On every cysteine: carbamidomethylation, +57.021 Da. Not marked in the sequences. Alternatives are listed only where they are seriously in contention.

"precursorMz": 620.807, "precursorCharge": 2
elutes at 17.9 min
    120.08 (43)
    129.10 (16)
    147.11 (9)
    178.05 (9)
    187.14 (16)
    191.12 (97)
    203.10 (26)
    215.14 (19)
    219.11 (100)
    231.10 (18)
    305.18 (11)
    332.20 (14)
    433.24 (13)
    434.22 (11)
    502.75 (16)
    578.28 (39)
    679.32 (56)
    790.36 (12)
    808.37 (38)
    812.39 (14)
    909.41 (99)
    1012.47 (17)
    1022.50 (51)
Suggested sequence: AFLTETGSESAK, 99%
Chemical formula: C53H85N13O21
Explained intensity: 95%
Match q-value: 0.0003
Annotated peaks:
ion	m/z
F immonium	120.08
y1-H2O	129.10
y1	147.11
LT-CO internal	187.14
a2	191.12
TE-CO internal	203.10
LT internal	215.14
b2	219.11
TE internal	231.10
y3	305.18
b3	332.20
b4	433.24
y4	434.22
y10-H2O^2+	502.75
y6	578.28
y7	679.32
y8-H2O	790.36
y8	808.37
y9	909.41
y10	1022.50

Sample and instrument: Digestion of the proteins employed trypsin. Recorded on Orbitrap Astral.